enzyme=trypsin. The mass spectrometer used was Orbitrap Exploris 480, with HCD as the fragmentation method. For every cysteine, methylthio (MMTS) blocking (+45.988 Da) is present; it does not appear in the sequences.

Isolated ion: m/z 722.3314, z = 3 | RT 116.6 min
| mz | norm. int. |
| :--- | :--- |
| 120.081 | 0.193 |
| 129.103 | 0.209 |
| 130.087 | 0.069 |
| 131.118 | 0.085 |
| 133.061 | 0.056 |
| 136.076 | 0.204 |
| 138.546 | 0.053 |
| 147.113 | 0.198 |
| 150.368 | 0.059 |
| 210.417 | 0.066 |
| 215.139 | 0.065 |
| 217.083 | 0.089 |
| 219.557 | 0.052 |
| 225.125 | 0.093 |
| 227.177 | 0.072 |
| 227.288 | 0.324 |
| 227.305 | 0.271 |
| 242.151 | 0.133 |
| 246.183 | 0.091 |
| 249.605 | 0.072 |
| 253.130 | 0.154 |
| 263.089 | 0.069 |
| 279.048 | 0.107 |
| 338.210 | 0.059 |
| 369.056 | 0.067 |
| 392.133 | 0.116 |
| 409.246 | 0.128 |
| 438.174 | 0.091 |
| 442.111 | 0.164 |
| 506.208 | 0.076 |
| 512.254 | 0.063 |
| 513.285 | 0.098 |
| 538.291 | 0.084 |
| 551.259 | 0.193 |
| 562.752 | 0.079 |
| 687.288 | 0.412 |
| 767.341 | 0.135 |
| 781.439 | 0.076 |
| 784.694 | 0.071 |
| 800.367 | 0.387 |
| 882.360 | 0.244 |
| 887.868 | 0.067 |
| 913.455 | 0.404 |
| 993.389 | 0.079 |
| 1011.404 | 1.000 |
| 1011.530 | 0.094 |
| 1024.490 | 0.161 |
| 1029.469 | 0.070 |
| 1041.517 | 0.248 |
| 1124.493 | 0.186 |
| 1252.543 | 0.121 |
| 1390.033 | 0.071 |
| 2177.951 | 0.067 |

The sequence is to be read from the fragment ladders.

In neutral form, the 3+ precursor at m/z 722.3314 has a mass of 2163.972 Da.

With water plus a proton (19.018) as the starting point, the y ladder from the C-terminus reads:
y1 147.113: +128.095 = K
y2 246.183: +99.070 = V
y3 409.246: +163.063 = Y
y4 538.291: +129.045 = E
y5 687.288: +148.997 = C(+45.99)
y6 800.367: +113.079 = L/I
y7 913.455: +113.088 = L/I
y8 1041.517: +128.062 = Q
Going from the last y ion to the whole peptide (MH+): 1123.46 = unidentified residues

Reading the b ions from the N-terminus, with a proton (1.007) as the start:
b 438.174: +437.167 = unidentified residues
b 551.259: +113.085 = L/I
b 767.341: +216.082 = a mass that would fit D + T, or E + S
b 882.360: +115.019 = D
b 1011.404: +129.044 = E
b 1124.493: +113.089 = L/I
b 1252.543: +128.050 = Q

The steps fix <437.167>L<216.082>DELQLLCEYVK, where a mass stands for residues that they leave open. Any L could be I.

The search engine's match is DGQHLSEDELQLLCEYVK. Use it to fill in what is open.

437.167: DGQH, 437.166 by calculation
216.082: SE, 216.075 by calculation
Total: 2163.982 Da calculated, 2163.972 Da from the precursor.

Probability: 99%
Peaks accounted for:
  147.113 y1
  246.183 y2
  409.246 y3
  538.291 y4
  687.288 y5
  800.367 y6
  913.455 y7
  1041.517 y8
  438.174 b4
  551.259 b5
  767.341 b7
  882.360 b8
  1011.404 b9
  506.208 b9++
  1124.493 b10
  562.752 b10++
  1252.543 b11
  129.103 y1-H2O
  130.087 y1-NH3
  1024.490 y8-NH3
  512.254 y8-H2O++
  993.389 b9-H2O
  217.083 internal SE
  227.177 internal LL
  242.151 internal LQ
  263.089 internal LC
  279.048 internal CE
  392.133 internal LCE
  442.111 internal CEY
  136.076 imm(Y)